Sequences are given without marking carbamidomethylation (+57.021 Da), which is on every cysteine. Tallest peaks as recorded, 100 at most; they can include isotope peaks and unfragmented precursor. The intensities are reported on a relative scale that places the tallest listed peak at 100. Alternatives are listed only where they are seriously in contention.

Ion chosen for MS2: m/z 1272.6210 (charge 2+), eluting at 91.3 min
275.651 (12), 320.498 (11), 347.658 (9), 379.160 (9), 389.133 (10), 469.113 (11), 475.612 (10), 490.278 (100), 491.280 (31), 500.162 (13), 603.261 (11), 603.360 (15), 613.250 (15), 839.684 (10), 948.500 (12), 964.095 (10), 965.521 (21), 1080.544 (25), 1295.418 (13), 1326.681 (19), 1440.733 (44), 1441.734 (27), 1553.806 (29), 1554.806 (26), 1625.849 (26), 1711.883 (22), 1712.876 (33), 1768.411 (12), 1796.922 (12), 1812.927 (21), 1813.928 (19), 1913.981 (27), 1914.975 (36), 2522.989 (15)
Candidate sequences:
#1 ESADDITTSAINFVDQSFIPAFR: 0.90
Formula: C113H170N28O39
Monoisotopic mass: 2543.2180 Da
Mass error: +3.7 ppm
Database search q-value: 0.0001
Protein: Chorein N-terminal domain-containing protein (EHI_087840, C4LXW4)
Position in protein: 742-764
Peak annotations: int SADD 389.133; y4 490.278; y4 13C 491.280; b5-H2O 500.162; y5 603.360; b6-H2O 613.250; y8-NH3 948.500; y8 965.521; y9 1080.544; y11 1326.681; y12 1440.733; y12 13C 1441.734; y13 1553.806; y13 13C 1554.806; y15 1711.883; y15 13C 1712.876; y16 1812.927; y16 13C 1813.928; y17 1913.981; y17 13C 1914.975

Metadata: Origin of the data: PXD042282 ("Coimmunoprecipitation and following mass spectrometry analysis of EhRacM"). In terms of species, the sample is from Entamoeba histolytica HM-1:IMSS. Sample conditions: strain: HM-1:IMSS; material: trophozoites; genotype: HA-EhRacM overexpression; treatment: DSP crosslinking; medium: BIS medium; extract: anti-HA co-immunoprecipitation eluate. The digest was prepared with trypsin. Note that the instrument was Orbitrap Fusion Lumos.